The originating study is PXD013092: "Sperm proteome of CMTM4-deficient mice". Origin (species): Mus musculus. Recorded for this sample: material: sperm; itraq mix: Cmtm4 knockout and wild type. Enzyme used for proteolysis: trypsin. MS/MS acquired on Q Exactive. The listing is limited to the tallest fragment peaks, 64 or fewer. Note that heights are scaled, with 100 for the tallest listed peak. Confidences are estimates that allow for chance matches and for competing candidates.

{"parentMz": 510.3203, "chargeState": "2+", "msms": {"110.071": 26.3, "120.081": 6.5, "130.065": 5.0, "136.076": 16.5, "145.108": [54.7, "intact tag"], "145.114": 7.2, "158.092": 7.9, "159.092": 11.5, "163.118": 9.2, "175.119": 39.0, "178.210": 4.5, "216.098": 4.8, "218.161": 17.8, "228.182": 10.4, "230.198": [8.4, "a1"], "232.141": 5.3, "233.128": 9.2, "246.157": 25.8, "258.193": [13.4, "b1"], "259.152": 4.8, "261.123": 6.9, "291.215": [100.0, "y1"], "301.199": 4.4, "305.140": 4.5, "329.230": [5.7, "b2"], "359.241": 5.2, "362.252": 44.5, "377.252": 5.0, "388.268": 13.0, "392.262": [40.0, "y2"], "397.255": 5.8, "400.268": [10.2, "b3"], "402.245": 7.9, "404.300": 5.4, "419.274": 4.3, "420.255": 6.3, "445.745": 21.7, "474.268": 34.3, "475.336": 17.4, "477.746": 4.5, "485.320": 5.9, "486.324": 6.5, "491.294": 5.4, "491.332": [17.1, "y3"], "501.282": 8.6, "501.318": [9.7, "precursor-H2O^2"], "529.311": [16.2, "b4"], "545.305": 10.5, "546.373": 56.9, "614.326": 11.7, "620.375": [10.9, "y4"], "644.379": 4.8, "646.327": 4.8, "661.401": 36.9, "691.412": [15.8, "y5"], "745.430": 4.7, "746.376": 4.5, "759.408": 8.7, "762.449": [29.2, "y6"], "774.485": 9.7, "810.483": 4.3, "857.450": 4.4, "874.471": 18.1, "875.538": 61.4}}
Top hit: [+144.1021]-LAAEVTK[+144.1021] - very strong, 99%
Modifications: an iTRAQ 4-plex tag on the N-terminus and an iTRAQ 4-plex tag on K7 | Formula: C40[13C]6H82N10[15N]2O13 | Monoisotopic mass: 1018.6266 Da | Precursor error: -0.6 ppm | Bonds covered: 6 of 6 | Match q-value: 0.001 | Protein's organism: Mus musculus | Order not shown by the fragments: none